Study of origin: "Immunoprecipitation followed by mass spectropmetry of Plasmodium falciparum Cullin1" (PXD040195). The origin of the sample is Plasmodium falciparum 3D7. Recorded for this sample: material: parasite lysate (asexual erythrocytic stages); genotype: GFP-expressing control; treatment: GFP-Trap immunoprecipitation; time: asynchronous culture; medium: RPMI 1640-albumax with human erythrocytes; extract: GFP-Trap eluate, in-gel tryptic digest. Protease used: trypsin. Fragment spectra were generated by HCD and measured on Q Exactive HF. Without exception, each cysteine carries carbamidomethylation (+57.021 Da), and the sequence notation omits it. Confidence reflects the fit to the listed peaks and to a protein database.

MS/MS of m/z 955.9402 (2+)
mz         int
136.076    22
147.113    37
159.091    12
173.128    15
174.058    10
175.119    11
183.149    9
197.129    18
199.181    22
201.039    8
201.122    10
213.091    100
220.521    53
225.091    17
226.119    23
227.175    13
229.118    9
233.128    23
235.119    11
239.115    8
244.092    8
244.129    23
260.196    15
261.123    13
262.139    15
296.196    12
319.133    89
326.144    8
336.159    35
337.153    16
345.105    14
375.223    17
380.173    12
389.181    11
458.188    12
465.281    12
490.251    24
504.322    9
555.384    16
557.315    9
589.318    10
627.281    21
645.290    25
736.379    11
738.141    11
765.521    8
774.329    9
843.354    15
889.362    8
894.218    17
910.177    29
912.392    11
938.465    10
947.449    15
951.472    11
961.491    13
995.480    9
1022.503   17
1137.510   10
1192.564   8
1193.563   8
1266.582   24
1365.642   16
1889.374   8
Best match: (ac)-MEDKVEDAGSAFVDLDK (confident)
Elemental formula: C81H127N19O32S | Cleavages seen: 12 of 16 | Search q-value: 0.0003 | Protein match: Eukaryotic translation initiation factor 2 subunit beta (PF3D7_1010600, Q8IJT9) | Position in protein: 1-17 | Residues the ladder does not order: E2-K4, G9-A11
Assignments: [(147.11, "y1"), (262.14, "y2"), (375.22, "y3"), (490.25, "y4"), (589.32, "y5"), (736.38, "y6"), (951.47, "y9"), (1022.50, "y10"), (1266.58, "y12"), (1365.64, "y13"), (174.06, "b1"), (645.29, "b5"), (774.33, "b6"), (889.36, "b7"), (244.13, "y2-H2O"), (627.28, "b5-H2O"), (244.09, "int. DAG")]